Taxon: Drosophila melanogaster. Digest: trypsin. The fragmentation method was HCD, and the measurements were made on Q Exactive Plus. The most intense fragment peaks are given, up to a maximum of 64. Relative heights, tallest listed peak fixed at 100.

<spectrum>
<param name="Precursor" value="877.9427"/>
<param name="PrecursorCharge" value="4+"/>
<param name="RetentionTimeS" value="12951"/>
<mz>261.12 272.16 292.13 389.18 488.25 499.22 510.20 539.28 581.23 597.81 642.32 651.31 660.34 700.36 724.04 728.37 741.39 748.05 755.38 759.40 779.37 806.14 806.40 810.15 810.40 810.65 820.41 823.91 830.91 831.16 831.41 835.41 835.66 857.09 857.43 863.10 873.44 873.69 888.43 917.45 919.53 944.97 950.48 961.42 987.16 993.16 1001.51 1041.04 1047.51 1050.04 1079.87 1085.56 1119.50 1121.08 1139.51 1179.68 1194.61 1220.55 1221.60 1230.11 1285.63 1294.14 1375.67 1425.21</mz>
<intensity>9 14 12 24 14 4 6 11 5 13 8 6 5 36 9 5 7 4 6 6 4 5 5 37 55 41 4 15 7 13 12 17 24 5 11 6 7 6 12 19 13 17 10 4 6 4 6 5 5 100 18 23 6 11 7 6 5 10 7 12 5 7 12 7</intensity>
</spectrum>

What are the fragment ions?
539.28 (y5), 1194.61 (y11), 597.81 (y11++), 755.38 (y14++ +TVD), 823.91 (y15++ +H), 888.43 (y16++ +E), 944.97 (y17++ +L), 1001.51 (y18++ +I), 1050.04 (y19++ +P), 700.36 (y19+++), 1085.56 (y20++ +A), 724.04 (y20+++), 1121.08 (y21++ +A), 1230.11 (y22++ +W[Dioxidation]), 820.41 (y22+++), 1294.14 (y23++ +Q), 863.10 (y23+++), 1375.67 (y24++ +Y), 917.45 (y24+++), 1425.21 (y25++ +V), 950.48 (y25+++), 993.16 (y26+++ +Q), 1047.51 (y27+++ +Y), 1079.87 (y28+++ +P), 810.15 (y28++++), 835.41 (y29++++ +T), 272.16 (b3 +VAT), 660.34 (b6 +PYQ), 759.40 (b7 +V), 1041.04 (y19-H2O++), 1221.60 (y22-NH3++), 1285.63 (y23-NH3++), 642.32 (b6-H2O), 741.39 (b7-H2O), 873.44 (precursor-H2O++++), 873.69 (precursor-NH3++++), 261.12 (int(PY)), 292.13 (int(YQ)), 389.18 (int(PYQ)), 488.25 (int(PYQV)), 510.20 (int(YQW[Dioxidation])), 581.23 (int(YQW[Dioxidation]A)), 651.31 (int(PYQVY)), 779.37 (int(PYQVYQ)), 810.40 (y28++++ isotope), 810.65 (y28++++ 2nd isotope), 835.66 (y29++++ isotope)

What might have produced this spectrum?
VATPYQVYQW[Dioxidation]AAPILEHTVDAIRAEDAFSSK - good, 90%